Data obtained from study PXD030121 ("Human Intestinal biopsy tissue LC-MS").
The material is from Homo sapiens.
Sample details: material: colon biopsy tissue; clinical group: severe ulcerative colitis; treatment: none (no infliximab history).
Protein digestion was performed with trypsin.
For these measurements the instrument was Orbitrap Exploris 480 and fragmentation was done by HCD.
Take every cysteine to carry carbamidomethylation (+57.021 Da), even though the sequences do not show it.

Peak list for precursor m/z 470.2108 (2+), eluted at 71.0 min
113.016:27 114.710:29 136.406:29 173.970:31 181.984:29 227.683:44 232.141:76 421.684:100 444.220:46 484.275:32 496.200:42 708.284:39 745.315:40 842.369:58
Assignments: 232.141 y(2) +GR; 444.220 y(4) +PD; 745.315 y(7) +GED; 842.369 y(8) +P; 421.684 y(8)(2+); 496.200 b(5); 708.284 b(7) +PD
ID: PPGEDPDGR, confident, 99%
Modifications: none
Formula: C38H58N12O16
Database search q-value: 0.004
Protein's organism: Homo sapiens
Cleavage: one end was not made by the enzyme
Stretches of unproven order: G3-D5, P6-D7, G8-R9